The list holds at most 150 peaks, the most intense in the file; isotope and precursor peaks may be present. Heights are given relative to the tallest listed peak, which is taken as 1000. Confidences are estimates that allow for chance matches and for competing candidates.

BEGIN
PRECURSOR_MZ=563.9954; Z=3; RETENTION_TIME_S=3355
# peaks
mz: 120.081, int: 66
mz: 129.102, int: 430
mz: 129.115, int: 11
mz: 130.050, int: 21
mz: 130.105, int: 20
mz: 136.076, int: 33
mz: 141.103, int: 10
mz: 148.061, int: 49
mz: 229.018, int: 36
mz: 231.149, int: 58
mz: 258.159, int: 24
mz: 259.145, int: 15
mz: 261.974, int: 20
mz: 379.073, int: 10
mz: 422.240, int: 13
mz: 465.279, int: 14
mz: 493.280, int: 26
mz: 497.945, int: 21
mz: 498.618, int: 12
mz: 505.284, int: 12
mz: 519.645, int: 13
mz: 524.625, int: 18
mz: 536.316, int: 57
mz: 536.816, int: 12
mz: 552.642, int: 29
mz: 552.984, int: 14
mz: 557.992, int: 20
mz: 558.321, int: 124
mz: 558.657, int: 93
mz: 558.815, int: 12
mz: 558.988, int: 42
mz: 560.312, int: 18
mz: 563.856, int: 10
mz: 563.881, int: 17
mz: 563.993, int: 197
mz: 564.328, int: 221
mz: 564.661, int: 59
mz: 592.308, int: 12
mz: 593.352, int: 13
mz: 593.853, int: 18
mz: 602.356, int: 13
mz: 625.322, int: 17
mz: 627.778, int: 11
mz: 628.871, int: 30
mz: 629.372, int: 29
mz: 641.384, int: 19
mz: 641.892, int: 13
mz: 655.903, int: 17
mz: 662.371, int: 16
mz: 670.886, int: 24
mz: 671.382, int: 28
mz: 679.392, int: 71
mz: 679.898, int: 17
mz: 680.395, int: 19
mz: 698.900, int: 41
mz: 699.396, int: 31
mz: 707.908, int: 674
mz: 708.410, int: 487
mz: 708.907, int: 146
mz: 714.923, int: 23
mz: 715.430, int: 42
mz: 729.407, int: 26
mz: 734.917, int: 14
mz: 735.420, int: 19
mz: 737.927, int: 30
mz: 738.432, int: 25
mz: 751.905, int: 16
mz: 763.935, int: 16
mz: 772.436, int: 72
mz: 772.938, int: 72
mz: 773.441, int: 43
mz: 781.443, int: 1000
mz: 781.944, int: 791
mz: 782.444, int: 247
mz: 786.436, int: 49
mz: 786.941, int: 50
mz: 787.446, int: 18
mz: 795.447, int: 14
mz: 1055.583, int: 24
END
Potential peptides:
1. KFGTALSNRIRLQVS | 0.90
Modified residues: none
Chemical formula: C74H128N24O21
Calculated monoisotopic mass: 1688.9686 Da
Precursor error: -2.5 ppm
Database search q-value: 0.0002
Taxon: Homo sapiens
Residues the ladder does not order: L6-R9, R11-S15
Fragment assignments: 120.081 F immonium | 258.159 b2-H2O | 259.145 b2-NH3 | 505.284 b5 | 557.992 parent-H2O+++ | 558.321 parent-NH3+++ | 558.657 parent-NH3+++ M+1 | 558.988 parent-NH3+++ M+2 | 563.993 parent+++ | 564.328 parent+++ M+1 | 564.661 parent+++ M+2 | 593.352 y10++ | 593.853 y10++ M+1 | 602.356 y5 | 628.871 y11++ | 629.372 y11++ M+1 | 670.886 b12-NH3++ | 671.382 b12-NH3++ M+1 | 679.392 y12++ | 679.898 y12++ M+1 | 680.395 y12++ M+2 | 698.900 y13-H2O++ | 699.396 y13-H2O++ M+1 | 707.908 y13++ | 708.410 y13++ M+1 | 708.907 y13++ M+2 | 715.430 y6 | 734.917 b13-NH3++ | 735.420 b13-NH3++ M+1 | 772.436 y14-H2O++ | 772.938 y14-H2O++ M+1 | 773.441 y14-H2O++ M+2 | 781.443 y14++ | 781.944 y14++ M+1 | 782.444 y14++ M+2 | 1055.583 y9-NH3

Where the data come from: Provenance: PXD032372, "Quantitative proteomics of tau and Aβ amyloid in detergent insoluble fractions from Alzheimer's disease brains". The sample was taken from Homo sapiens. Conditions of this sample: material: frontal cortex; clinical group: Alzheimer's disease. Digestion of the proteins employed Lys-N. Spectra from Orbitrap Eclipse, fragmentation method HCD.